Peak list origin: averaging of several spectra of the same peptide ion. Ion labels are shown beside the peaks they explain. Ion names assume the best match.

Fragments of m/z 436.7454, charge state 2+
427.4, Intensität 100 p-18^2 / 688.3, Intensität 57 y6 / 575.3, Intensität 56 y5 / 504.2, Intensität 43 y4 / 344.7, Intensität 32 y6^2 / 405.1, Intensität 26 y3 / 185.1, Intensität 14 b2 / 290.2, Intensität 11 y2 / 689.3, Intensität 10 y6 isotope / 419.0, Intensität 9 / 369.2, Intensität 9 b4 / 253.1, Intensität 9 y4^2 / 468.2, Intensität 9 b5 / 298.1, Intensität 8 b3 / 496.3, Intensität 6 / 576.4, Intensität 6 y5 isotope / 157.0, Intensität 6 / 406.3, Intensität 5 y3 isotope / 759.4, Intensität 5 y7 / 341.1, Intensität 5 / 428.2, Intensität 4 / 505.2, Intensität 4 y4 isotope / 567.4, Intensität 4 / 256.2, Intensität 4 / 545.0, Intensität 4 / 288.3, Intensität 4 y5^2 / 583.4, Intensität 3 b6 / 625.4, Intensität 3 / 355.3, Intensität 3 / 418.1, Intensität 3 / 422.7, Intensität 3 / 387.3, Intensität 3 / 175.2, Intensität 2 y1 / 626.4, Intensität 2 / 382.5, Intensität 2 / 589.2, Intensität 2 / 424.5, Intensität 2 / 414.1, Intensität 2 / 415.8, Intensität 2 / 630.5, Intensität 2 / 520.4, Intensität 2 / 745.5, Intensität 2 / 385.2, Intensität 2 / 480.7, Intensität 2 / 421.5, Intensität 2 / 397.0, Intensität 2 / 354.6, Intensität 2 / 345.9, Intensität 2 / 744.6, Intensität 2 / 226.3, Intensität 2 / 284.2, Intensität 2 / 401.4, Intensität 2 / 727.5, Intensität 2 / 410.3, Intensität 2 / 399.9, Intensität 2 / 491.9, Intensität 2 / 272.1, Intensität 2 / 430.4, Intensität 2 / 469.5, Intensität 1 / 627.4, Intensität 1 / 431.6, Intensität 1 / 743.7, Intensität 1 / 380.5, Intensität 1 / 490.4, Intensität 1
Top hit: LAIAVDDR, 0.99
PTMs: none
Formula: C37H65N11O13
Calculated mass: 871.4763 Da
Organism: Schizosaccharomyces pombe

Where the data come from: The biological material was derived from Schizosaccharomyces pombe. Tandem mass spectra were obtained by CID. Fragment m/z values are accurate only to about 0.5.